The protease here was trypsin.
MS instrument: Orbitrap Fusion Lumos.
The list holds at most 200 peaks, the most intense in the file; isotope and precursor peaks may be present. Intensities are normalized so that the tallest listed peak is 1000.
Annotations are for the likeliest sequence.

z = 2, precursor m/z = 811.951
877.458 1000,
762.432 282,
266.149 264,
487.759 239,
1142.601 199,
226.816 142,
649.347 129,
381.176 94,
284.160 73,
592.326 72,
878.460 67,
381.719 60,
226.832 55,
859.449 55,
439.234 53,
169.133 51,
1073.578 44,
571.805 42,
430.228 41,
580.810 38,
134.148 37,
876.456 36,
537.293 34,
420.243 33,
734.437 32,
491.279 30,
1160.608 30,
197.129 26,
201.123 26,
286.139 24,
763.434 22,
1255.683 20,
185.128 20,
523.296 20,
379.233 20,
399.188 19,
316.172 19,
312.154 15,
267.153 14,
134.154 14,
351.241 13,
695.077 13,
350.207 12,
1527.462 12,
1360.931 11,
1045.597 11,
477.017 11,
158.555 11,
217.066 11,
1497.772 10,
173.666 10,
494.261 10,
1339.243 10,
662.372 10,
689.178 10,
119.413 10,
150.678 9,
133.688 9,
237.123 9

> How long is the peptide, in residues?
The peptide is 13 residues long.

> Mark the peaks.
y2	237.123
y3	350.207
b1	420.243
b2	491.279
b3	592.326
b4	649.347
b5	762.432
b6	877.458
b8	1073.578
b9	1160.608
b6-H2O	859.449
b9-H2O	1142.601
b10-H2O	1255.683
a5	734.437
internal PV-CO	169.133
internal IA	185.128
internal PV	197.129
internal SL	201.123
internal PVS-H2O	266.149
internal PVS	284.160
internal GID	286.139
internal DPV	312.154
internal DPVS	399.188
reporter	134.148
reporter	134.154
internal PVS-H2O iso1	267.153
b5 iso1	763.434
b6 iso1	878.460

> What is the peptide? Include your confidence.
{"(tmtpro)-DATGIDPVSLIAF": "very strong, 99%"}

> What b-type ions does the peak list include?
b1, b2, b3, b4, b5, b6, b8 and b9.

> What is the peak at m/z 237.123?
The peak at m/z 237.123 is assigned to y2, which represents the last 2 residues (AF), charge 1+.

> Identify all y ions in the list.
y2 and y3.